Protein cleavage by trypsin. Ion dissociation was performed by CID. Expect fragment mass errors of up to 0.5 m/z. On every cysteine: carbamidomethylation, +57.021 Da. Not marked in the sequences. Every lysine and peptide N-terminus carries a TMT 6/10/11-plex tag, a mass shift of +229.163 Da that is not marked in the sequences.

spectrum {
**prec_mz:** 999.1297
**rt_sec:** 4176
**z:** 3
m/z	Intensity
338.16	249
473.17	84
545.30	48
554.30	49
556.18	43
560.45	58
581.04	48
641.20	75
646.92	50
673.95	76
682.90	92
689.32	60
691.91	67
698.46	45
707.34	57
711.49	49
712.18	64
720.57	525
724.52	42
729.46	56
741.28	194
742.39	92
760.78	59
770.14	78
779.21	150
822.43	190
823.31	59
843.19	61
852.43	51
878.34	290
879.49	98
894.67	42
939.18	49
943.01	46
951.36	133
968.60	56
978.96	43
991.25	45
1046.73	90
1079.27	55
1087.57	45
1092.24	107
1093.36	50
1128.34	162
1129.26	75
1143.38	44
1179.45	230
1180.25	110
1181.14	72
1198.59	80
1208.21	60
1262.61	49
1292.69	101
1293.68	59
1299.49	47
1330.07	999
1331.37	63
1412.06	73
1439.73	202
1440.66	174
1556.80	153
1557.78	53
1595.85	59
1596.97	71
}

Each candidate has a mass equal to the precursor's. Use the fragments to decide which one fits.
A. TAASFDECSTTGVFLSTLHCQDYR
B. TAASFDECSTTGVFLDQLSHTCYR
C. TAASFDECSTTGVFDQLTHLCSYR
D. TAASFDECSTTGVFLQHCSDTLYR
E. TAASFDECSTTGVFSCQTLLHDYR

Candidate A. Matched b and y ions: 26 for A, 20 for B, 19 for C, 19 for D and 18 for E.

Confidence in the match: 0.99
Explained peaks:
338.16 y2+
741.28 y5+
878.34 y6+
991.25 y7+
1092.24 y8+
1179.45 y9+
1292.69 y10+
646.92 y10++
1439.73 y11+
1595.85 y13+
943.01 y16++
1087.57 y18++
473.17 b3+
560.45 b4+
707.34 b5+
822.43 b6+
951.36 b7+
1198.59 b9+
1299.49 b10+
729.46 b12++
1556.80 b13+
779.21 b13++
852.43 b14++
1128.34 b19++
1208.21 b20++
1330.07 b22++
689.32 b5-H2O+
720.57 y11++ or b12-H2O++
742.39 y5+ M+1
823.31 b6+ M+1
879.49 y6+ M+1
1093.36 y8+ M+1
1180.25 y9+ M+1
1293.68 y10+ M+1
1440.66 y11+ M+1
1557.78 b13+ M+1
1596.97 y13+ M+1